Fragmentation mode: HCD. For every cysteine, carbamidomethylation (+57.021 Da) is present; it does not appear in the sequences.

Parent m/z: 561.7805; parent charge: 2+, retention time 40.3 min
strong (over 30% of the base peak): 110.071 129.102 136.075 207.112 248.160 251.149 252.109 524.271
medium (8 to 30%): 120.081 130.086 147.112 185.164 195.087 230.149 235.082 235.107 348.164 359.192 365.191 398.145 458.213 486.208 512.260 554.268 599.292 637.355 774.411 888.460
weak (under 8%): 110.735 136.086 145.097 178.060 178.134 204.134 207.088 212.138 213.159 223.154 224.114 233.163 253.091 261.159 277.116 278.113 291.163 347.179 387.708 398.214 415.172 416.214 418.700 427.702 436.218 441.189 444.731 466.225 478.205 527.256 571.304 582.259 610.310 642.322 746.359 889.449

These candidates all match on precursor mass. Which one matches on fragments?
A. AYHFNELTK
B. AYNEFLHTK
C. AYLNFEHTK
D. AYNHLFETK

AYNHLFETK, candidate D. b and y ions matched in the spectrum: 5 for A, 7 for B, 5 for C and 12 for D.

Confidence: 99%
Peak identities:
* 147.112 = y1+
* 248.160 = y2+
* 524.271 = y4+
* 637.355 = y5+
* 774.411 = y6+
* 387.708 = y6++
* 888.460 = y7+
* 444.731 = y7++
* 235.107 = b2+
* 486.208 = b4+
* 599.292 = b5+
* 746.359 = b6+
* 129.102 = y1-H2O+
* 130.086 = y1-NH3+
* 230.149 = y2-H2O+
* 359.192 = y3-H2O+
* 436.218 = y7-NH3++
* 582.259 = b5-NH3+
* 207.112 = a2+
* 458.213 = a4+
* 223.154 = internal-HL-CO
* 224.114 = internal-NH-CO
* 233.163 = internal-LF-CO
* 251.149 = internal-HL
* 252.109 = internal-NH
* 261.159 = internal-LF
* 277.116 = internal-FE
* 278.113 = internal-YN
* 365.191 = internal-NHL
* 398.214 = internal-HLF
* 415.172 = internal-YNH
* 512.260 = internal-NHLF
* 527.256 = internal-HLFE
* 110.071 = H immonium
* 120.081 = F immonium
* 136.075 = Y immonium